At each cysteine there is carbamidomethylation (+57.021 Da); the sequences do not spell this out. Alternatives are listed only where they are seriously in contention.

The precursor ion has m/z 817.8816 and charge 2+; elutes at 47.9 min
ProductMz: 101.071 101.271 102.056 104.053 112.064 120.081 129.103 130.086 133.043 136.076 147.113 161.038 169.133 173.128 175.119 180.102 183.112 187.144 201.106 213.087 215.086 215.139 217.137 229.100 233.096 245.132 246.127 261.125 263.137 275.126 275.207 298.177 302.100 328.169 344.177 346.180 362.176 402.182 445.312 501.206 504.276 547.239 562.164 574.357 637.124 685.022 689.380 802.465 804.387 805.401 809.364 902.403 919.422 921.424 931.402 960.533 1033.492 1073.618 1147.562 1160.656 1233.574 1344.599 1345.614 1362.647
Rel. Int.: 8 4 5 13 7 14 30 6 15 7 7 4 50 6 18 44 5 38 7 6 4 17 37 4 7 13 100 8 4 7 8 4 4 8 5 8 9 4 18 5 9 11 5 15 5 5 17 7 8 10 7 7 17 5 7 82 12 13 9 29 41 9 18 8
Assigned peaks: 175.119 [y1] | 504.276 [y4] | 804.387 [y6] | 919.422 [y7] | 1233.574 [y10] | 402.182 [b3] | 902.403 [y7-NH3] | 1344.599 [y11-NH3] | 133.043 [a1] | 246.127 [a2] | 809.364 [precursor-NH3²⁺] | 101.071 [Imm-Q] | 102.056 [Imm-E]
Leading candidate: CIQSNLDNWSLER (strong)
Monoisotopic mass: 1633.7519 Da
Precursor error: -2.0 ppm
Intensity explained: 27%
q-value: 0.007
Source protein: Transcription antitermination protein NusB (nusB, S5ZQ12)
Position in protein: 72-84
Precursor neutral mass: 1633.749 Da
Order not shown by the fragments: C1-Q3, S4-L6, N8-W9, S10-E12
Another precursor seems to contribute: IM(ox)TIETADSANMSIGTIDEGLKK, charge 3, m/z 818.74; its peaks: 147.113 [y1] | 261.125 [b2] | 275.207 [y2] | 362.176 [b3] | 445.312 [y4] | 574.357 [y5] | 689.380 [y6] | 802.465 [y7] | 960.533 [y9] | 1073.618 [y10]

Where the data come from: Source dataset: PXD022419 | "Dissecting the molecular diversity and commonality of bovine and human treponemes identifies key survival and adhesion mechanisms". Conditions of this sample: organism: Treponema pedis; material: cell pellet. Protein cleavage by trypsin. The instrument in this experiment was Q Exactive.